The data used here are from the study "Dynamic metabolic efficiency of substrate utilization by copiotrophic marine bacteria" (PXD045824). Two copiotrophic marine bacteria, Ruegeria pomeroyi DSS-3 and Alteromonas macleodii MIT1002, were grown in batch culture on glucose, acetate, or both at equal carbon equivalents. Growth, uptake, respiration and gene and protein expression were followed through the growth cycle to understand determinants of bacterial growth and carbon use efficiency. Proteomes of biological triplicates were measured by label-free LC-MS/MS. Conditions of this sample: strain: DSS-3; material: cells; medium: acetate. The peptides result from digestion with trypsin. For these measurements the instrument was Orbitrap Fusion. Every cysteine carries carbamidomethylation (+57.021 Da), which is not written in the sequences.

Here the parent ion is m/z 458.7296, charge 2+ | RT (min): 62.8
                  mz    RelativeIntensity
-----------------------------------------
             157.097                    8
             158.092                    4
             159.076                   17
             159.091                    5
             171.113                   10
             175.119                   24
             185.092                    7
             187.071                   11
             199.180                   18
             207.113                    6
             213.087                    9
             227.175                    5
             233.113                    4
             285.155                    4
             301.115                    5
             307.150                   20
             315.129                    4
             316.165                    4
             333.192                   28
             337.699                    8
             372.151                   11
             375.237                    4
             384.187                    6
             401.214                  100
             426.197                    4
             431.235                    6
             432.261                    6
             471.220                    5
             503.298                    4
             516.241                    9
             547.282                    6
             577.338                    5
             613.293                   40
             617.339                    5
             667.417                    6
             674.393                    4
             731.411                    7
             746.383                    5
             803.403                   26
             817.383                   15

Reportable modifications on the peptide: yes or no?
No reportable modification.

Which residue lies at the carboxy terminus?
Residue: arginine (R).

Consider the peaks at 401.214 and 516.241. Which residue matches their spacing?
Difference 115.027, in line with aspartate (D) (residue mass 115.027).

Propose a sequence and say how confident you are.
- VGFPDPER: 0.99

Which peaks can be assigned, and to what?
157.097: b(2)+, 158.092: y(1)-NH3+, 175.119: y(1)+, 185.092: int. PD-CO, 213.087: int. PD, 307.150: y(5)++, 384.187: y(3)-NH3+, 401.214: b(4)+, 516.241: b(5)+, 613.293: b(6)+, 817.383: y(7)+
Probable co-eluting peptide: LGENAVWK, 2+, precursor 458.75. Ions: 171.113: b(2)+, 333.192: y(2)+, 432.261: y(3)+, 503.298: y(4)+, 617.339: y(5)+, 746.383: y(6)+, 803.403: y(7)+